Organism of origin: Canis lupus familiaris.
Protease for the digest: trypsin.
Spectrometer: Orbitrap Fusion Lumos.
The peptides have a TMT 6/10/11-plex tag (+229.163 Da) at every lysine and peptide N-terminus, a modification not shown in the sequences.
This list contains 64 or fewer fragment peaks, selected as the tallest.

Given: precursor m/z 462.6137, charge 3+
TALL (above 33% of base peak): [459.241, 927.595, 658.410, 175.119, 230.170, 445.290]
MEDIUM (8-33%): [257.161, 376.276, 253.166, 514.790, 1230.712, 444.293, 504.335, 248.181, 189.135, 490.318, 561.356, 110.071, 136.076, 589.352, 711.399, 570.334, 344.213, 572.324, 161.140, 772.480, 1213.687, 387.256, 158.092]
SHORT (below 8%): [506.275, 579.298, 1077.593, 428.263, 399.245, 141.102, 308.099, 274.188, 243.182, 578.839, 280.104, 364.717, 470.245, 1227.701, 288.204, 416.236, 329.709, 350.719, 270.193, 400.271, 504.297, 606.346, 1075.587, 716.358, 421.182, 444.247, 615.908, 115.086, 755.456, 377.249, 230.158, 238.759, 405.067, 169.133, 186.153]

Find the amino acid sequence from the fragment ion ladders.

Precursor m/z = 462.6137, charge = 3+, neutral mass = 1384.819 Da.

The y-ion series, read from the C-terminus, with a start of 19.018 (water plus a proton):
y1 376.276: +357.258 = K(+229.16)
y2 490.318: +114.042 = N
y3 561.356: +71.038 = A
y4 658.410: +97.054 = P
y6 927.595: +269.185 = perhaps L/I + R (order unknown)
From the last y ion to the intact peptide (MH+): 458.23 = perhaps D + N, after taking off the terminal +229.16 (order unknown)

The b-ion series, read from the N-terminus, with a start of 1.007 (one proton):
b1 344.213: +343.206 = N with the terminal +229.16
b2 459.241: +115.028 = D
b3 572.324: +113.083 = L/I

b 572.324 plus y 658.410 differs from the neutral mass plus two protons by 156.10 = R

The matched sequence, NDLRPANK, has a theoretical mass of 1384.819 Da. The steps do not tell L from I, so the letters chosen there are not shown by the ladders.

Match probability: 99%
Annotation:
| m/z | ion |
|---|---|
| 230.170 | cleaved tag |
| 329.709 | y4++ |
| 344.213 | b1+ |
| 364.717 | b4++ |
| 376.276 | y1+ |
| 399.245 | y5-NH3++ |
| 459.241 | b2+ |
| 490.318 | y2+ |
| 561.356 | y3+ |
| 572.324 | b3+ |
| 658.410 | y4+ |
| 711.399 | b4-NH3+ |
| 927.595 | y6+ |